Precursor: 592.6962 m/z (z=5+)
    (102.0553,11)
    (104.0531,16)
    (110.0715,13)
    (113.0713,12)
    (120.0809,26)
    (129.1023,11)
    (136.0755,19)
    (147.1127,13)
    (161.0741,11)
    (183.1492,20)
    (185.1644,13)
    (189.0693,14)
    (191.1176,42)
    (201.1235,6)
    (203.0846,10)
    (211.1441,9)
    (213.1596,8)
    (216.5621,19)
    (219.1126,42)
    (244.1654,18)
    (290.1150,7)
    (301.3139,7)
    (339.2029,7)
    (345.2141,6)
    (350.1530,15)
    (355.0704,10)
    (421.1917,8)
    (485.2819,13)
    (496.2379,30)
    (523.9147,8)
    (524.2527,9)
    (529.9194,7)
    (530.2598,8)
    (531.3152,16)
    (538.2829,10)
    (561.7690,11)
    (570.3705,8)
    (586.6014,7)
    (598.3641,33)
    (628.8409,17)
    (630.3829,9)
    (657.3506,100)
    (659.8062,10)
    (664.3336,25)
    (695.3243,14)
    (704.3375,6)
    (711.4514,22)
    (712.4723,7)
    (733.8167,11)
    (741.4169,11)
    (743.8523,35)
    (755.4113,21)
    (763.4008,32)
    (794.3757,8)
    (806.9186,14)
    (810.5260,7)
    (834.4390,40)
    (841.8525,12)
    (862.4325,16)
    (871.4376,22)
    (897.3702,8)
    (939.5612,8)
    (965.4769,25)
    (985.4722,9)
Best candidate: RTVAGIIVEPIQSEGGDN(deam)HASDDFFRK
Confidence: fairly high
Not ruled out: n/a
Modifications: deamidation on N18; Share of listed intensity explained: 21%; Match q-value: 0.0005; Protein match: 4-aminobutyrate aminotransferase, mitochondrial (Abat, P61922); Residues: 285-311; Species: Mus musculus; Measured neutral mass: 2958.445 Da
Fragment matches:
    (102.0553,11) imm. E
    (104.0531,16) n/a
    (110.0715,13) imm. H
    (113.0713,12) n/a
    (120.0809,26) imm. F
    (129.1023,11) y_1-H2O
    (136.0755,19) n/a
    (147.1127,13) y_1
    (161.0741,11) n/a
    (183.1492,20) n/a
    (185.1644,13) n/a
    (189.0693,14) n/a
    (191.1176,42) n/a
    (201.1235,6) n/a
    (203.0846,10) n/a
    (211.1441,9) n/a
    (213.1596,8) n/a
    (216.5621,19) n/a
    (219.1126,42) n/a
    (244.1654,18) n/a
    (290.1150,7) n/a
    (301.3139,7) n/a
    (339.2029,7) n/a
    (345.2141,6) n/a
    (350.1530,15) n/a
    (355.0704,10) n/a
    (421.1917,8) n/a
    (485.2819,13) b_5
    (496.2379,30) n/a
    (523.9147,8) n/a
    (524.2527,9) n/a
    (529.9194,7) n/a
    (530.2598,8) n/a
    (531.3152,16) n/a
    (538.2829,10) n/a
    (561.7690,11) y_9++
    (570.3705,8) a_6
    (586.6014,7) n/a
    (598.3641,33) b_6
    (628.8409,17) n/a
    (630.3829,9) n/a
    (657.3506,100) n/a
    (659.8062,10) n/a
    (664.3336,25) n/a
    (695.3243,14) n/a
    (704.3375,6) n/a
    (711.4514,22) b_7
    (712.4723,7) n/a
    (733.8167,11) y_13++
    (741.4169,11) n/a
    (743.8523,35) n/a
    (755.4113,21) n/a
    (763.4008,32) n/a
    (794.3757,8) n/a
    (806.9186,14) n/a
    (810.5260,7) b_8
    (834.4390,40) n/a
    (841.8525,12) y_15++
    (862.4325,16) n/a
    (871.4376,22) n/a
    (897.3702,8) y_16-NH3++
    (939.5612,8) b_9
    (965.4769,25) n/a
    (985.4722,9) y_8

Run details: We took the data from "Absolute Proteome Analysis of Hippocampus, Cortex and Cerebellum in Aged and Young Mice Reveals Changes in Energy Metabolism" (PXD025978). Source species: Mus musculus. Sample details: strain: C57BL/10J; extract: SDS lysate, MED FASP LysC and trypsin digest. The peptides result from digestion with trypsin. Instrument and fragmentation method: Q Exactive HF, HCD.